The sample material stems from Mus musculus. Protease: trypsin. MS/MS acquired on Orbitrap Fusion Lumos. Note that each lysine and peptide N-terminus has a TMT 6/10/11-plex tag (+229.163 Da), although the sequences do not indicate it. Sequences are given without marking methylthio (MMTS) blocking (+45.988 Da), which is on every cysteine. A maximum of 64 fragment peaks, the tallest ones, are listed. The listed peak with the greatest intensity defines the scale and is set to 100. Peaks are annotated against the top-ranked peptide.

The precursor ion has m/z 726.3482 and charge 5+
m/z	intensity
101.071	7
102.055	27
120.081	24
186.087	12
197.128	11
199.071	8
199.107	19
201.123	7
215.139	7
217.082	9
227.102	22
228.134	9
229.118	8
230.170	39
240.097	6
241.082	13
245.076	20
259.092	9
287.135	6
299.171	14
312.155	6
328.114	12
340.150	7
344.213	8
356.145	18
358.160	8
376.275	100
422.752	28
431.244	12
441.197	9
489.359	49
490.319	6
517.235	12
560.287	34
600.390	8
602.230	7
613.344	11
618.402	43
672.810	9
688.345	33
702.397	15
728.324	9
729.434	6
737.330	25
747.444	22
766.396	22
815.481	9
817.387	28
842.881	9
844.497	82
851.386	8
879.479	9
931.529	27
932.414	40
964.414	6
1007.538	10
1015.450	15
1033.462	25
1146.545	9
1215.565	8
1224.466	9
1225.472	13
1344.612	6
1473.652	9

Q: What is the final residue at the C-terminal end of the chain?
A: Lysine (K).

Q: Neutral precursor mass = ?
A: Applying (m/z − 1.00728) × 5 yields 3626.705 Da.

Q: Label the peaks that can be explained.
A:
- y1 +K, 376.28
- y2 +L, 489.36
- y3 +E, 618.40
- y4 +E, 747.44
- y5 +P, 844.50
- y5 2+, 422.75
- y6 +S, 931.53
- b1 +N, 344.21
- b2 +S, 431.24
- b3 +E, 560.29
- b4 +Q, 688.35
- b5 +E, 817.39
- b6 +D, 932.41
- b7 +T, 1033.46
- b8 +L, 1146.55
- y3-H2O, 600.39
- y4-H2O, 729.43
- b7-H2O, 1015.45
- b9-H3PO4, 1215.57
- b10-H3PO4, 1344.61
- b11-H3PO4, 1473.65
- int AN, 186.09
- int TL-H2O, 197.13
- int SE-H2O, 199.07
- int PE-CO, 199.11
- int LS, 201.12
- int TL, 215.14
- int SE, 217.08
- int PE, 227.10
- int NL, 228.13
- int LD, 229.12
- int EE-H2O, 241.08
- int ED, 245.08
- int EE, 259.09
- int LAN, 299.17
- int ELD-H2O, 340.15
- int PEE, 356.15
- int ELD, 358.16
- Imm-Q, 101.07
- Imm-E, 102.06
- whole tag, 230.17

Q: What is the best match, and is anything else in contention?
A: NSEQEDTLS[Phospho]EELDEDELLANLSPEELK
Certainty: high, 99%
Alternative assignments: none close

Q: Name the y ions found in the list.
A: y1, y2, y3, y4, y5 and y6.